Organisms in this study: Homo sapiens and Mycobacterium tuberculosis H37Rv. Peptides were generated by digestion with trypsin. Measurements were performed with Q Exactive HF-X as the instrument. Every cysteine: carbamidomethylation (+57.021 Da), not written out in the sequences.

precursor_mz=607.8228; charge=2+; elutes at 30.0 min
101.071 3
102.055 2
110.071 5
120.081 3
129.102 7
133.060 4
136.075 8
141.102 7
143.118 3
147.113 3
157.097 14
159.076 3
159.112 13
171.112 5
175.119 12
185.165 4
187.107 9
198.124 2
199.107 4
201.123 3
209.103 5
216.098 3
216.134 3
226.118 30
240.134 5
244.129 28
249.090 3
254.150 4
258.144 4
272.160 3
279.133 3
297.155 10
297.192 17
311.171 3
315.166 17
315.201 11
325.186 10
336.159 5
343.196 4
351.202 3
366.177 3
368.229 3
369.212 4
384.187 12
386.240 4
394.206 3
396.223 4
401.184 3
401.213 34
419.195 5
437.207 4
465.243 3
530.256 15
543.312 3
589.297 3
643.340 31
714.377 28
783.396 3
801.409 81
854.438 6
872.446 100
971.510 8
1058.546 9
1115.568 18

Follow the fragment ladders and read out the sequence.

The 2+ precursor at m/z 607.8228 corresponds to a neutral mass of 1213.631 Da.

From the C-terminus, the y series, with water plus one proton (19.018) as its origin:
y1 175.119: +156.101 = R
y3 401.213: +226.094 = a gap (could be E + P, in either order)
y4 530.256: +129.043 = E
y5 643.340: +113.084 = L/I
y6 714.377: +71.037 = A
y7 801.409: +87.032 = S
y8 872.446: +71.037 = A
y9 971.510: +99.064 = V
y10 1058.546: +87.036 = S
y11 1115.568: +57.022 = G
Between the last y ion and the whole peptide (MH+): 99.07 = V

b series read N-terminus first; origin at a proton (1.007):
b? 157.097: +156.090 = a gap (could be R, or G + V, in either order)
b? 244.129: +87.032 = S
b? 343.196: +99.067 = V

Result: VGSVASALE{226.094}R, incomplete where a mass is shown. L = Leu or Ile.

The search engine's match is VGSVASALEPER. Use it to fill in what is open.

PE weighs 226.095, for the gap of 226.094.
Peptide mass: 1213.630 Da (calculated).

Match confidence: very high, 99%
Peak assignments:
872.446: y8+
801.409: y7+
401.213: y3+
643.340: y5+
226.118: b3-H2O+
244.129: b3+
714.377: y6+
1115.568: y11+
315.166: int GSVA
530.256: y4+
157.097: b2+
159.112: int SV-CO
175.119: y1+
384.187: y3-NH3+
315.201: a4+
325.186: b4-H2O+
187.107: int SV
1058.546: y10+
971.510: y9+
129.102: a2+
854.438: y8-H2O+
240.134: int SVA-H2O
171.112: int VA
258.144: int SVA
396.223: b5-H2O+
254.150: int SAL-H2O
343.196: b4+
272.160: int SAL
143.118: int VA-CO
783.396: y7-H2O+
216.134: a3+
159.076: int AS
102.055: imm. E